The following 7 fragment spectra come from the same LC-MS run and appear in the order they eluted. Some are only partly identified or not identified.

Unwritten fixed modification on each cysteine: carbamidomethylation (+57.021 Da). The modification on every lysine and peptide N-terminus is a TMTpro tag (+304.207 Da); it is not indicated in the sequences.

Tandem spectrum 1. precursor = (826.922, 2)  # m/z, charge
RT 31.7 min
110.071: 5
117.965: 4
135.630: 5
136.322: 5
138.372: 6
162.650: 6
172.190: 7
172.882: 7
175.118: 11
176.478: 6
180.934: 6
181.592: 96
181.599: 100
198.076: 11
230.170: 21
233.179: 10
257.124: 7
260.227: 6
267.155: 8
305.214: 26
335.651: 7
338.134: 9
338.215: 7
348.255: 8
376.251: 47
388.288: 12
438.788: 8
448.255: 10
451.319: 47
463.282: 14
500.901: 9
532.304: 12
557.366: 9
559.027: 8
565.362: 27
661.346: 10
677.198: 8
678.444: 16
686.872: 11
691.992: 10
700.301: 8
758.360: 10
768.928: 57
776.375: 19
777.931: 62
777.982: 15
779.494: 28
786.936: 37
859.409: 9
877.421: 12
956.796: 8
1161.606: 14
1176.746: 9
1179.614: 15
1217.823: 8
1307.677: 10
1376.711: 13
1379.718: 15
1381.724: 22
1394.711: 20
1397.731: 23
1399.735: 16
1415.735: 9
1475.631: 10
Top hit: ASS[Phospho]EDTLNK (99%)
Peak annotations: 305.214 is cleaved tag; 348.255 is a1; 376.251 is b1; 451.319 is y1; 463.282 is b2; 532.304 is b3-H3PO4; 565.362 is y2; 661.346 is b4-H3PO4; 678.444 is y3; 776.375 is b5-H3PO4; 777.931 is parent-H3PO4^2; 779.494 is y4; 877.421 is b6-H3PO4; 1179.614 is y8-H3PO4

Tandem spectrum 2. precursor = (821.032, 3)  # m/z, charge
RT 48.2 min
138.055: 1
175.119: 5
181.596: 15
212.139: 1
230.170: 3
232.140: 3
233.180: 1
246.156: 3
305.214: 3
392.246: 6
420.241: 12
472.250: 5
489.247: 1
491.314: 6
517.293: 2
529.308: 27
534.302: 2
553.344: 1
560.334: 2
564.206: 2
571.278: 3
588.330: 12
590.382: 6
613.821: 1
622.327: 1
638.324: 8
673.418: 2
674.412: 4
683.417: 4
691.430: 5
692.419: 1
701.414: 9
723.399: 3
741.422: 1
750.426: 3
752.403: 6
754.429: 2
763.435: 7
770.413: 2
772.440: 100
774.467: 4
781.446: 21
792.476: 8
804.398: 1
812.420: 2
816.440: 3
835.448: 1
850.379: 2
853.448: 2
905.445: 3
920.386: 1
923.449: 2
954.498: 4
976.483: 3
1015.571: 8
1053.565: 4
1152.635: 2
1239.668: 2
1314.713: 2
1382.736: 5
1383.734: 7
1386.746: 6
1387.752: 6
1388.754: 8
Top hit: DPALDT[Phospho]N[Deamidated]GSLATPSPS[Phospho]PEAR (90%)
Peak annotations: 175.119 is y1; 246.156 is y2; 305.214 is cleaved tag; 392.246 is a1; 420.241 is b1; 472.250 is y4; 517.293 is b2; 560.334 is a3; 588.330 is b3; 638.324 is y6-H3PO4; 673.418 is a4; 701.414 is b4; 816.440 is b5; 920.386 is y8; 923.449 is y9-H3PO4

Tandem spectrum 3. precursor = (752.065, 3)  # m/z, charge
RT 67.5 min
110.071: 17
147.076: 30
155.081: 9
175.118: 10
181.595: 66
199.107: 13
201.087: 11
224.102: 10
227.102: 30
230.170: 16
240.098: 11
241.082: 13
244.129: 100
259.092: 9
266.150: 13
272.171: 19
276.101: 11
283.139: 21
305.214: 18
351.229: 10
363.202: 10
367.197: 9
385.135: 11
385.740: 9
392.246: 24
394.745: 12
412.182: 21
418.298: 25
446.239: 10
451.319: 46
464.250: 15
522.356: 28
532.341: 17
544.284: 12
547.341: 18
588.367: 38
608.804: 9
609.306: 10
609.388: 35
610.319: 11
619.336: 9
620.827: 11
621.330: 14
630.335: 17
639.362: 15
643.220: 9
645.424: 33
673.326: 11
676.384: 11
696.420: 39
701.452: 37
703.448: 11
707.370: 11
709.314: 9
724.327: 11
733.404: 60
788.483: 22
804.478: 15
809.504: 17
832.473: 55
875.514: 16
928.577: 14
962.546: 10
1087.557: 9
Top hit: SPVLSSSAS[Phospho]SSALSSAK (45%); or SPVLSSSASS[Phospho]SALSSAK (30%); or SPVLSSSASSS[Phospho]ALSSAK (20%)
Peak annotations for the first candidate: 305.214 is cleaved tag; 392.246 is b1; 451.319 is y1; 522.356 is y2; 588.367 is b3; 609.388 is y3; 696.420 is y4; 701.452 is b4; 788.483 is b5; 809.504 is y5; 875.514 is b6; 962.546 is b7

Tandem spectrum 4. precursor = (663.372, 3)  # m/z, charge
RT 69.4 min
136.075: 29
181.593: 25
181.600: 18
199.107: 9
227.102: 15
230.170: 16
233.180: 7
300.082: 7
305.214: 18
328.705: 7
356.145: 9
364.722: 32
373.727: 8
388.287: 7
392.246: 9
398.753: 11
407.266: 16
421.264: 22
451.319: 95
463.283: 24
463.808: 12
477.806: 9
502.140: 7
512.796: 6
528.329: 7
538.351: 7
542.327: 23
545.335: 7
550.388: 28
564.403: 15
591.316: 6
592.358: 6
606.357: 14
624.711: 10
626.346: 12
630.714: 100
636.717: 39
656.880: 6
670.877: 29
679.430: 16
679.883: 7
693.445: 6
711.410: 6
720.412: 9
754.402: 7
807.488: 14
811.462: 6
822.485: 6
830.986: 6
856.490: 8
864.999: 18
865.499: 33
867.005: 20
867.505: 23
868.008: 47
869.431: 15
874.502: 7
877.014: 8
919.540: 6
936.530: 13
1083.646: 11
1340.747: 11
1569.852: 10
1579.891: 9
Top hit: RTPS[Phospho]LLEQEVK (95%)
Peak annotations: 199.107 is int TP; 305.214 is cleaved tag; 364.722 is b4-H3PO4^2; 421.264 is b5-H3PO4^2; 451.319 is y1; 477.806 is b6-H3PO4^2; 542.327 is b7-H3PO4^2; 545.335 is b2-NH3; 550.388 is y2; 591.316 is b7^2; 606.357 is b8-H3PO4^2; 630.714 is parent-H3PO4^3; 670.877 is b9-H3PO4^2; 679.430 is y3; 720.412 is b10-H3PO4^2; 807.488 is y4; 936.530 is y5; 1083.646 is b7-H3PO4; 1340.747 is b9-H3PO4

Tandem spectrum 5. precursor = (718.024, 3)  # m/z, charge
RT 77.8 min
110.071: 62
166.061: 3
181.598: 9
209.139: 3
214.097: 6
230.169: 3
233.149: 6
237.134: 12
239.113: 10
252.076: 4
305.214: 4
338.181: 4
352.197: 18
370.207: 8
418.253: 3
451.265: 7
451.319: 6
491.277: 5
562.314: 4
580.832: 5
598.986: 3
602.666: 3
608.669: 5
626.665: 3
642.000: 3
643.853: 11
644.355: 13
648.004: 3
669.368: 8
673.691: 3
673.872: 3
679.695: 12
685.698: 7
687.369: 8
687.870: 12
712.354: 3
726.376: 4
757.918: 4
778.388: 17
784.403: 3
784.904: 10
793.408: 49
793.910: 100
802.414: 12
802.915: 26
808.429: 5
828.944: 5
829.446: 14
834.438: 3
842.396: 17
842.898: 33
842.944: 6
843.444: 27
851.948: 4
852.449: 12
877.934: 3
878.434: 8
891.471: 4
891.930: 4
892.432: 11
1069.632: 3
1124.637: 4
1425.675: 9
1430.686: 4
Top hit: GEATDLLRGS[Phospho]SPDVHTL (70%); or GEATDLLRGSS[Phospho]PDVHTL (30%)
Peak annotations for the first candidate: 110.071 is immonium H; 233.149 is y2; 305.214 is cleaved tag; 338.181 is int VHT; 352.197 is y3-H2O; 370.207 is y3; 451.265 is y4-H2O; 491.277 is b2; 562.314 is b3; 580.832 is b8^2; 643.853 is b10-H3PO4^2; 644.355 is b10-H3PO4^2 M+1; 687.369 is b11-H3PO4^2; 687.870 is b11-H3PO4^2 M+1; 712.354 is parent-NH3^3; 778.388 is b5; 793.408 is b13-H3PO4^2; 842.396 is b13^2; 842.898 is b13^2 M+1; 842.944 is b14-H3PO4^2; 891.471 is b6; 891.930 is b14^2

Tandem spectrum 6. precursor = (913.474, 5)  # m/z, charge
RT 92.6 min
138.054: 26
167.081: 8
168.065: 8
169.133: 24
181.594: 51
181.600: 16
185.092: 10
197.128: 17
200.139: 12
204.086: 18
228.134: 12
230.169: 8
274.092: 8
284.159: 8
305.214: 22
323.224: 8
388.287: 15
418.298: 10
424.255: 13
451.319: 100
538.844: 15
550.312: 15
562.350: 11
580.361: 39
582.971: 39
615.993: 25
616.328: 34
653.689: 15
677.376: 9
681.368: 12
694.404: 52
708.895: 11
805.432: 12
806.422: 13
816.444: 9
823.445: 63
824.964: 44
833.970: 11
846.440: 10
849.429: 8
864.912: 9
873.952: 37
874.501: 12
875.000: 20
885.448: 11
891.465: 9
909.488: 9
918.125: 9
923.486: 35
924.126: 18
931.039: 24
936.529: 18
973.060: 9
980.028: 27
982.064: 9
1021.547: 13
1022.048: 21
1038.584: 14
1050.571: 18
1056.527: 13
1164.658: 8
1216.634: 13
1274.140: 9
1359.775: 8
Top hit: KRNS[Phospho]LESQDVLTNQEDGPSISESPVLNIENEK via the M+1 peak (85%); or anything else (15%)
Peak annotations: 167.081 is int PS-H2O; 169.133 is int PV-CO; 185.092 is int PS; 197.128 is int PV; 200.139 is int LN-CO; 228.134 is int LN; 284.159 is int SPV; 305.214 is cleaved tag; 424.255 is int PVLN; 451.319 is y1; 538.844 is b4-H3PO4^2; 562.350 is y2-H2O; 580.361 is y2; 582.971 is b9^3; 615.993 is b10^3; 616.328 is b10^3 M+1; 653.689 is b11^3; 677.376 is y3-NH3; 694.404 is y3; 708.895 is b6^2; 805.432 is y4-H2O; 806.422 is y4-NH3; 816.444 is b8^2; 823.445 is y4; 824.964 is b9-H3PO4^2; 849.429 is b16^3; 873.952 is b9^2; 874.501 is b10-H3PO4^2; 875.000 is b10-H3PO4^2 M+1; 923.486 is b10^2; 931.039 is b11-H3PO4^2; 936.529 is y5; 980.028 is b11^2; 1021.547 is b12-H2O^2; 1022.048 is b12-NH3^2; 1038.584 is b13-H3PO4^2; 1050.571 is y6; 1359.775 is y9

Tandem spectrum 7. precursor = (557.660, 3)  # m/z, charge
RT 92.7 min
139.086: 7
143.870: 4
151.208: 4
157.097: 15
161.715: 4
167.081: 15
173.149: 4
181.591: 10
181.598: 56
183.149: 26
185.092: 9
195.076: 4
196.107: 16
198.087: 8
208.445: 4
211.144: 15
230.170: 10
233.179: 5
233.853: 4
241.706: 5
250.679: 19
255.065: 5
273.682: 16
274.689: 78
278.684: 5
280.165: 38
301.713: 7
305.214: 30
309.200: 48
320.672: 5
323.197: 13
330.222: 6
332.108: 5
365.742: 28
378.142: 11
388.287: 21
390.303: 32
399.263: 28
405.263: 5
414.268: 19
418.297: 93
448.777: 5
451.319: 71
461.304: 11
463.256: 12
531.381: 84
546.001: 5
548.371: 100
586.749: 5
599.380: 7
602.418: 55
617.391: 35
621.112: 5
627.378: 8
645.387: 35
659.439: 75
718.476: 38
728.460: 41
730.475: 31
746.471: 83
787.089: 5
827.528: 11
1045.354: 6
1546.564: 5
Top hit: ILAGSPLS[Phospho]PK (99%)
Peak annotations: 157.097 is int SP-CO; 167.081 is int SP-H2O; 183.149 is int PL-CO; 185.092 is int SP; 211.144 is int PL; 274.689 is y2^2; 305.214 is cleaved tag; 309.200 is y3-H3PO4^2; 365.742 is y4-H3PO4^2; 378.142 is int PLS[Phospho]; 390.303 is a1; 414.268 is y5-H3PO4^2; 418.297 is b1; 451.319 is y1; 463.256 is y5^2; 531.381 is b2; 548.371 is y2; 602.418 is b3; 617.391 is y3-H3PO4; 659.439 is b4; 718.476 is a5; 728.460 is b5-H2O; 730.475 is y4-H3PO4; 746.471 is b5; 827.528 is y5-H3PO4

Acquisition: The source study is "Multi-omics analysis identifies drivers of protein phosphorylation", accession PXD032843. The material is from Mus musculus. Experimental condition: strain: Collaborative Cross strains (mixed in multiplex); material: heart; treatment: fasted 6 hours; extract: Fe-NTA phosphopeptide enrichment; multiplexed samples: male and female mice of 58 Collaborative Cross strains plus pooled reference. enzyme=trypsin. Fragmentation technique: HCD.